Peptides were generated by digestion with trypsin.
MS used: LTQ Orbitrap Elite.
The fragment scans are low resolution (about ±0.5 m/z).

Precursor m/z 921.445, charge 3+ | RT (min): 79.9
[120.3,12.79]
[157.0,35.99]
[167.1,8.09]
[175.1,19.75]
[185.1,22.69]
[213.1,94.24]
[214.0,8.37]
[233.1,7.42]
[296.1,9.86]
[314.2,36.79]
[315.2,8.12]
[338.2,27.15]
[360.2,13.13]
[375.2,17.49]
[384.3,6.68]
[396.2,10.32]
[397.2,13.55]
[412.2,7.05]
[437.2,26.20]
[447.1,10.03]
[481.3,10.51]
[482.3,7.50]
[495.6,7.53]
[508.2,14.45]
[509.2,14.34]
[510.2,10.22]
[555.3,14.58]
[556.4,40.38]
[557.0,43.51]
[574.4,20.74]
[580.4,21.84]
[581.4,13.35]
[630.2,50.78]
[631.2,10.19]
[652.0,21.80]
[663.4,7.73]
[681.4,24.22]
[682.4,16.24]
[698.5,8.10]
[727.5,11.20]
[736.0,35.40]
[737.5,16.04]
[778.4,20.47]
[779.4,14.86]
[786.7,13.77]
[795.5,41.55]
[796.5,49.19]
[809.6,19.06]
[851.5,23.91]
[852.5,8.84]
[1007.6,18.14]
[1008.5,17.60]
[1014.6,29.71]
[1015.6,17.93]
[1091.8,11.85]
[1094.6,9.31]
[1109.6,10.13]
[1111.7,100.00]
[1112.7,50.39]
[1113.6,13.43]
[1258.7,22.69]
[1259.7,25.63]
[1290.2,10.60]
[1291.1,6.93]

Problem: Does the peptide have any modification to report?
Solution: No, there is none to report.

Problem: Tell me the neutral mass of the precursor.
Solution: The m/z less the proton mass (1.00728), all multiplied by 3, is 2761.313 Da.

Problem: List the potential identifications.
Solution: {"ALPPSNLATNPDTPDFPYNYHVYR": "very high, 99%"}

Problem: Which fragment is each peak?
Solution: imm F at 120.3; y1 at 175.1; b2 at 185.1; y2 at 338.2; y3 at 437.2; y4-H2O or y8²⁺ at 556.4; y4 at 574.4; b6 at 580.4; y9²⁺ at 630.2; y11²⁺ at 736.0; y5 at 737.5; y12²⁺ at 786.7; y20³⁺ at 795.5; y6 at 851.5; y6 isotope at 852.5; y7 at 1014.6; y7 isotope at 1015.6; y8-NH3 at 1094.6; y8 at 1111.7; y8 isotope at 1112.7; y9 at 1258.7

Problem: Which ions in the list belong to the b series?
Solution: b2 and b6.